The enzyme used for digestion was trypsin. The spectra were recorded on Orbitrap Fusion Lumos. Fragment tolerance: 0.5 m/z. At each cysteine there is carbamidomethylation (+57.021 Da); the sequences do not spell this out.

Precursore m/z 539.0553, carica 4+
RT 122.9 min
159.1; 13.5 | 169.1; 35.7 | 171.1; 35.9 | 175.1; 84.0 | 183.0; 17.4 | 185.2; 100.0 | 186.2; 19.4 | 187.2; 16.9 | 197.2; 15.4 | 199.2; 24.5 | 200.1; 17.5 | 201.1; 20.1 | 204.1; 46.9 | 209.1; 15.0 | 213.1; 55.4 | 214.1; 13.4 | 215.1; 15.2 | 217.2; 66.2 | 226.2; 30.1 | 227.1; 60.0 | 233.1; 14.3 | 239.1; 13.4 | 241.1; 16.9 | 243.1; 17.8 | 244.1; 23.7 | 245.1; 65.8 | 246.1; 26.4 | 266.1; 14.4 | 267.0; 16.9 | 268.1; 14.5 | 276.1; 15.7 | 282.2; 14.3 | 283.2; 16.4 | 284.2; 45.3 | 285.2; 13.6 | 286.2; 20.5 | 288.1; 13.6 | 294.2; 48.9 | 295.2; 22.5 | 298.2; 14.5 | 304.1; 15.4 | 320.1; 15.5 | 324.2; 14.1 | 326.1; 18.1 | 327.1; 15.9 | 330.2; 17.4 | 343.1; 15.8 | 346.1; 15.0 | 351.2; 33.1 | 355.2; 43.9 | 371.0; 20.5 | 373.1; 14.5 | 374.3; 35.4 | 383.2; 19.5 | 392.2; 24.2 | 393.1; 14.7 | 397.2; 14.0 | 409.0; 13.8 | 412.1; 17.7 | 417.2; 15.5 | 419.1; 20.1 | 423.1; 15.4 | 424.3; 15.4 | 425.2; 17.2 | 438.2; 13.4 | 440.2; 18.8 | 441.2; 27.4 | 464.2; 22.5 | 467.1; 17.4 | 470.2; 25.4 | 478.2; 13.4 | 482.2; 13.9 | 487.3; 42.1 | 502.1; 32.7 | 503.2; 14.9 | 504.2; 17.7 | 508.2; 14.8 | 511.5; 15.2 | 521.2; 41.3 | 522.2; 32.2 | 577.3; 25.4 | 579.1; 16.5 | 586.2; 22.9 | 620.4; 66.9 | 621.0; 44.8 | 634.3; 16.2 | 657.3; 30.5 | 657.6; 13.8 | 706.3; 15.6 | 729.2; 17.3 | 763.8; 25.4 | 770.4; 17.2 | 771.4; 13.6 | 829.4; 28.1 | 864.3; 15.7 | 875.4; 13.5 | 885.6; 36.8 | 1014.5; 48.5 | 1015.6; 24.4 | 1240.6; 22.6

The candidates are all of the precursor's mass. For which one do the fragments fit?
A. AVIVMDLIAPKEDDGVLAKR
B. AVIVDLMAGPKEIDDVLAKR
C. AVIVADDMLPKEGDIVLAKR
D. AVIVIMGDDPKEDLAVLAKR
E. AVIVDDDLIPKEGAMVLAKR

The answer is D. The matched b and y ions number 14 for A, 15 for B, 13 for C, 18 for D and 16 for E.

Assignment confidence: 0.99
Marked peaks: {"171.1": "b2", "175.1": "y1", "244.1": "y4 2+", "266.1": "b3-H2O", "284.2": "b3", "286.2": "y2-NH3", "374.3": "y3", "383.2": "b4", "487.3": "y4", "586.2": "y5", "620.4": "y11 2+", "657.3": "y6", "763.8": "y14 2+", "770.4": "y7", "829.4": "y15 2+", "885.6": "y8", "1014.5": "y9", "1015.6": "y9 M+1"}